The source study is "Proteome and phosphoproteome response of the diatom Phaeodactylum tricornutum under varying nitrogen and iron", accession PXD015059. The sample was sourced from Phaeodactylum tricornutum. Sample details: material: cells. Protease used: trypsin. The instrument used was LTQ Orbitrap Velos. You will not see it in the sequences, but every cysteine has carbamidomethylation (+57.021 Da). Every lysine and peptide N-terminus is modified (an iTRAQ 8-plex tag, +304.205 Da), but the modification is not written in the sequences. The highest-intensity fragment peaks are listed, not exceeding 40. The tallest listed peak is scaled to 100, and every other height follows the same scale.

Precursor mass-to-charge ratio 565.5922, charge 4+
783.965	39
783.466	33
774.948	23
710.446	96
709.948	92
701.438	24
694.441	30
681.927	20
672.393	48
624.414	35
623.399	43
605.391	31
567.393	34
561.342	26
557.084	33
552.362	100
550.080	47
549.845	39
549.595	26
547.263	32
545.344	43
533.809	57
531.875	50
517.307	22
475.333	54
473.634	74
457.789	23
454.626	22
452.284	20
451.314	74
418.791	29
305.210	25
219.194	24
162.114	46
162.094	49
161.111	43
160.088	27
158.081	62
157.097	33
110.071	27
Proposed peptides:
#1 KVLIANNGM(+15.99)AATK (99%)
Chemical formula: C78[13C]21H175N26[15N]3O27S
Explained intensity: 53%
Backbone bonds with an ion: 10 of 12
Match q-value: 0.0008
Peak identities: {"451.314": "y1+", "552.362": "y2+", "623.399": "y3+", "694.441": "y4+", "418.791": "b2++", "475.333": "b3++", "531.875": "b4++", "567.393": "b5++", "624.414": "b6++", "709.948": "b8++", "783.466": "b9++", "605.391": "y3-H2O+", "701.438": "b8-NH3++", "774.948": "b9-NH3++", "549.595": "prec-CH4SO++++", "305.210": "cleaved tag", "549.845": "prec-CH4SO++++ 13C", "710.446": "b8++ 13C", "783.965": "b9++ 13C"}